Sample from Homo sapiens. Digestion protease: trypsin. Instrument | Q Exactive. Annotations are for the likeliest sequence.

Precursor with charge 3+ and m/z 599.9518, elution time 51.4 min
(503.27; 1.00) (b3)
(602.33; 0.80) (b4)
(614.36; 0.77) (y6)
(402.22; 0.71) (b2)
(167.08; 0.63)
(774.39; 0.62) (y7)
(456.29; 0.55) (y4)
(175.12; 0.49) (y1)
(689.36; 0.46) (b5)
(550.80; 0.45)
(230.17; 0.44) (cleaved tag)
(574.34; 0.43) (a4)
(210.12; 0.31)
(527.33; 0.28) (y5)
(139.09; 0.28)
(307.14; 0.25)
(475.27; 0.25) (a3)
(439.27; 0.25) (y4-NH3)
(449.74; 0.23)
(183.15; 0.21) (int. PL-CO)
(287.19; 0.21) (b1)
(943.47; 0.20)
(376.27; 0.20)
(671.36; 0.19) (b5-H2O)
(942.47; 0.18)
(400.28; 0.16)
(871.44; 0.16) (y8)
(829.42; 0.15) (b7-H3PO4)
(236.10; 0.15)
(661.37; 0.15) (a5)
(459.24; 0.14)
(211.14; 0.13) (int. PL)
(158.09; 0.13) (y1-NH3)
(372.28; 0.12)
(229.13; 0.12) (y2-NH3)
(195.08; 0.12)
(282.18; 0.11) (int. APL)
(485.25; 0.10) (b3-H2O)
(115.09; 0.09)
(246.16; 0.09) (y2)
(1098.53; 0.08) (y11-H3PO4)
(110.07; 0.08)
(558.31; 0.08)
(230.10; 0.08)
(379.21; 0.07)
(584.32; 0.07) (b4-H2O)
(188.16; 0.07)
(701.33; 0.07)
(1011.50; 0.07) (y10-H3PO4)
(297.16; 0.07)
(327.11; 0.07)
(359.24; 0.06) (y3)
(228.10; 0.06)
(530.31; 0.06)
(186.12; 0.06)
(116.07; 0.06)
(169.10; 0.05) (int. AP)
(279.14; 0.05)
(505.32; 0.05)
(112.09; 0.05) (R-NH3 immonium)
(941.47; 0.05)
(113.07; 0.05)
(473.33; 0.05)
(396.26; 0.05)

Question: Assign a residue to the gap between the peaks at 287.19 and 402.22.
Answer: Peak-to-peak difference 115.03; matches aspartate (D), residue mass 115.03.

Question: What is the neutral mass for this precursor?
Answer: Mass (neutral) 1796.834 Da, computed as (m/z − 1.00728) × 3.

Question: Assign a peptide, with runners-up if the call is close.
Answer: [+229.1629]-GDTVSAS[+79.9663]PC[+57.0215]SAPLAR, 99%

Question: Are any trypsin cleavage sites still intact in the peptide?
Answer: None.